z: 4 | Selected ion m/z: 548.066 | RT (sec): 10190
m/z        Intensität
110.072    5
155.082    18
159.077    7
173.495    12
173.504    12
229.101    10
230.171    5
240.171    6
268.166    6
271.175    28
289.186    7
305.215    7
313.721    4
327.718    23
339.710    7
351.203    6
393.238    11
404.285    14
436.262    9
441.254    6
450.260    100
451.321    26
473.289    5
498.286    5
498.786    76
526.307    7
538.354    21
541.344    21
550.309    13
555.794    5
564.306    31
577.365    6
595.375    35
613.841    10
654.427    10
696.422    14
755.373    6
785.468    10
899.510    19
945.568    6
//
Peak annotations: b5++ (450.260), b6++ (498.786), y3 (595.375), b7++ (564.306), b2++ (271.175), y1 (451.321), b3++ (327.718), y2 (538.354), b2 (541.344), b5 (899.510), internal PG (155.082), y4 (696.422), b1 (404.285), b4++ (393.238), internal PM (229.101), b4 (785.468), b8++ (613.841), b3 (654.427), internal TG (159.077), y4-H2O++ (339.710), cleaved tag (305.215), y3-H2O++ (289.186), y7-H2O (945.568), internal PGL (268.166), b5-H2O++ (441.254), y3-H2O (577.365), imm. H (110.072), y7-H2O++ (473.289), b7-NH3++ (555.794)
Rank 1: (tmtpro)-VHLMNPMVPGLTGSK(tmtpro)
Match probability: 99%
Mods: a TMTpro tag on the N-terminus and a TMTpro tag on K15
Chemical formula: C85[13C]14H167N21[15N]4O25S2
Backbone bonds with an ion: 12 of 14
From protein: Tyrosine--tRNA ligase, cytoplasmic (Yars1, Q91WQ3)
Location: 208-222
Species: Mus musculus
Observed mass: 2188.235 Da

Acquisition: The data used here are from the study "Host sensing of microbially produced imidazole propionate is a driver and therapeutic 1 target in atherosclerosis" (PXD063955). Origin (species): Mus musculus. Proteolytic enzyme: trypsin. Data were collected with HCD fragmentation on Orbitrap Fusion.